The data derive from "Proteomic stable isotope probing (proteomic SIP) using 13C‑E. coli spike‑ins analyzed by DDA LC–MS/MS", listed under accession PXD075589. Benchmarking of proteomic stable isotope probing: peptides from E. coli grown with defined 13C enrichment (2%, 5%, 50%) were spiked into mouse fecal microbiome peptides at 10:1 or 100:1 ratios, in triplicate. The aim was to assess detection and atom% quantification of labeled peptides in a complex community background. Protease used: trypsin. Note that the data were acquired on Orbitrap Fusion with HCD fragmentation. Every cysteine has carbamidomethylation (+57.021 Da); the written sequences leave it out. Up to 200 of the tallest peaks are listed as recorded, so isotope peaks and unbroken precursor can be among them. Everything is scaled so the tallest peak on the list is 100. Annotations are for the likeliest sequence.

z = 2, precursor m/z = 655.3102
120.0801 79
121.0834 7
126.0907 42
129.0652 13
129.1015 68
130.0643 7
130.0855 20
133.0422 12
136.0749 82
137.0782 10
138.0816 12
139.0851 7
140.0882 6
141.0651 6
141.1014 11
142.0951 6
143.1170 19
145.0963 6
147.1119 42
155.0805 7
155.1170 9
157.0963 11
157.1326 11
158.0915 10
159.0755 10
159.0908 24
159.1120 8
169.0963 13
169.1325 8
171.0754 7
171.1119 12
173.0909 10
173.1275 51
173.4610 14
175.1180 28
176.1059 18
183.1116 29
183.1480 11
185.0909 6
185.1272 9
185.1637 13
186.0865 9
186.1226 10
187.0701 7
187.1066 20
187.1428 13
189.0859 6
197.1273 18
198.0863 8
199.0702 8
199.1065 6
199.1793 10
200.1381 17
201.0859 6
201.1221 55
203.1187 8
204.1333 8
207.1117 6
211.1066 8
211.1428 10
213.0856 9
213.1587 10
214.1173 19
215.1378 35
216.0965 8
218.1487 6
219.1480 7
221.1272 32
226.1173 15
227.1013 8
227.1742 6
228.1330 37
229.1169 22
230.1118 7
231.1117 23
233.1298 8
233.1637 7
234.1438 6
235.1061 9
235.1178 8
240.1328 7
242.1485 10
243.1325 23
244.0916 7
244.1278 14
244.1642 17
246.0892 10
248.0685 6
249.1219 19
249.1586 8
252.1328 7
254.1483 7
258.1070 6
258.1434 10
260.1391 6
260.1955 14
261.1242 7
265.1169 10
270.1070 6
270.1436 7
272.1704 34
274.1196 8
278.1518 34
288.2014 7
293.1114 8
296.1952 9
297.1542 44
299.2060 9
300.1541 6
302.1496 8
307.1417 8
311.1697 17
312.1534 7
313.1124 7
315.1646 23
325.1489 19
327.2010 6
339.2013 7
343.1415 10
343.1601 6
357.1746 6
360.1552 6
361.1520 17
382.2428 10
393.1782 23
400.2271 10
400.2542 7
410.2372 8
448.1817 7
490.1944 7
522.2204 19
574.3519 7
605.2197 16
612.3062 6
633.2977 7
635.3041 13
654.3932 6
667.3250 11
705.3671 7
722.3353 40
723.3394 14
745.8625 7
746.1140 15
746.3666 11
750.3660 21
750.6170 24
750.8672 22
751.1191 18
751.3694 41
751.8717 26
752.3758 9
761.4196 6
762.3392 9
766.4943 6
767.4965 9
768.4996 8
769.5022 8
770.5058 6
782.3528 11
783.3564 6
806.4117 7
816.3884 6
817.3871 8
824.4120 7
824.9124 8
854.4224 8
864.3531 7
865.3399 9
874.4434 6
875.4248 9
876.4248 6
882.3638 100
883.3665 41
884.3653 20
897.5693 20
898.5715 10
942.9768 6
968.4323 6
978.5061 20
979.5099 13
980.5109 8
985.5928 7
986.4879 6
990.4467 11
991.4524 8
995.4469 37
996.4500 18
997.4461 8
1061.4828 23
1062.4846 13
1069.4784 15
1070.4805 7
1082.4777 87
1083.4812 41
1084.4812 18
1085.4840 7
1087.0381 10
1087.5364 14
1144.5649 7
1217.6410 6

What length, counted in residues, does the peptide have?
12 residues in total.

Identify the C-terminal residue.
Residue: lysine (K).

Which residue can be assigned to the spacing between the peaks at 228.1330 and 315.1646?
The match is serine (S): gap 87.0316, residue mass 87.0320.

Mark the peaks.
147.11 y1 +K, 278.15 y2 +M, 393.18 y3 +D, 522.22 y4 +E, 635.30 y5 +L, 722.34 y6 +S, 882.36 y7 +C, 995.45 y8 +I, 1082.48 y9 +S, 129.07 b2 +AG, 228.13 b3 +V, 315.16 b4 +S, 129.10 y1-H2O, 130.09 y1-NH3, 260.14 y2-H2O, 261.12 y2-NH3, 864.35 y7-H2O, 865.34 y7-NH3, 297.15 b4-H2O, 410.24 b5-H2O, 200.14 a3, 226.12 int GVS-H2O, 244.13 int GVS, 343.14 int SIC-H2O, 361.15 int SIC, 448.18 int SICS, 490.19 int CSLE, 133.04 imm(C(cam)), 723.34 y6 M+1, 883.37 y7 M+1, 884.37 y7 M+2, 996.45 y8 M+1, 997.45 y8 M+2, 1083.48 y9 M+1, 1084.48 y9 M+2, 1085.48 y9 M+3

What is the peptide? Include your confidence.
#1 AGVSICSLEDMK (very strong)